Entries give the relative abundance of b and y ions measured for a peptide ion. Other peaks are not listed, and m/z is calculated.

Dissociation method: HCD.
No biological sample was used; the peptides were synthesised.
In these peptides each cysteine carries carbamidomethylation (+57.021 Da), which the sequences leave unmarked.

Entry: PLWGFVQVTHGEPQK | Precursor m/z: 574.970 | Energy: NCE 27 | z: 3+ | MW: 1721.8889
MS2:
756.883,999 y13(2+)
211.144,491 b2
663.844,372 y12(2+)
372.224,189 y3
813.425,188 y14(2+)
635.333,106 y11(2+)
796.395,104 y7
558.288,97 y5
695.347,96 y6
147.113,87 y1
561.799,86 y10(2+)
397.223,76 b3
676.343,68 b12(2+)
895.463,57 y8
601.313,51 b5
1023.522,51 y9
700.382,43 b6
398.701,41 y7(2+)
454.245,40 b4
828.440,38 b7
788.899,37 b14(2+)
348.177,33 y6(2+)
512.265,32 y9(2+)
448.235,26 y8(2+)
501.267,24 y4
583.311,22 b10(2+)
927.509,18 b8

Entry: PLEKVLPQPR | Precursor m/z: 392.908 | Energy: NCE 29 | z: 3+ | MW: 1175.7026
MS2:
497.283,999 y4
249.145,308 y4(2+)
272.172,228 y2
175.119,159 y1
610.367,123 y5
540.332,118 y9(2+)
468.282,114 b4
211.144,112 b2
567.350,95 b5
340.721,93 b6(2+)
709.436,83 y6
400.230,79 y3
419.269,70 y7(2+)
483.790,63 y8(2+)
680.434,40 b6
340.187,35 b3
305.687,33 y5(2+)

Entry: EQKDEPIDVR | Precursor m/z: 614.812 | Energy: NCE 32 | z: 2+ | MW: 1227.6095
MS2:
274.187,999 y2
599.351,479 y5
843.421,398 y7
728.394,221 y6
971.516,188 y8
486.261,140 y8(2+)
175.119,99 y1
389.214,63 y3
258.108,58 b2
955.437,51 b8
630.273,41 b5
501.230,28 b4
502.298,28 y4
550.291,17 y9(2+)
386.203,9 b3
1054.505,4 b9
300.179,4 y5(2+)

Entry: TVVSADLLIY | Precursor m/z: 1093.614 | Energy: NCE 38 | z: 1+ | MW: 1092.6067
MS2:
201.123,999 b2
573.288,314 b6
300.192,309 b3
458.261,122 b5
686.372,78 b7